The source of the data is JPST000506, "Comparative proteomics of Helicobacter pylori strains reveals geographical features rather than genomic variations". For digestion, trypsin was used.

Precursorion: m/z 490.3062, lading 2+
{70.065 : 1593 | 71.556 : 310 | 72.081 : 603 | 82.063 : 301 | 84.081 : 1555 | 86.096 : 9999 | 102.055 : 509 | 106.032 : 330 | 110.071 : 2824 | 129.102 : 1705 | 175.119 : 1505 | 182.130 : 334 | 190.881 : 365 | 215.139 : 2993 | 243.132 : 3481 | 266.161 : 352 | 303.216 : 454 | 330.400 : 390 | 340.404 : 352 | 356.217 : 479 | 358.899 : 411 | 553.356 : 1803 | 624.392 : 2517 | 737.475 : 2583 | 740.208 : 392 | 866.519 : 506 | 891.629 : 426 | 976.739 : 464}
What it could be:
* LELALHKR (0.99)
Modifications: none | Mass error: +0.4 ppm | Explained intensity: 80% | Bond coverage: 6 of 7 | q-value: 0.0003 | Protein: Putative biopolymer transport protein ExbB-like 2 (HP_1445, O25986)
Fragment assignments: 84.081 -> imm K-NH3 | 86.096 -> imm L/I | 102.055 -> imm E | 110.071 -> imm H | 175.119 -> y1 | 215.139 -> a2 | 243.132 -> b2 | 266.161 -> int HK | 303.216 -> y2 | 356.217 -> b3 | 553.356 -> y4 | 624.392 -> y5 | 737.475 -> y6 | 866.519 -> y7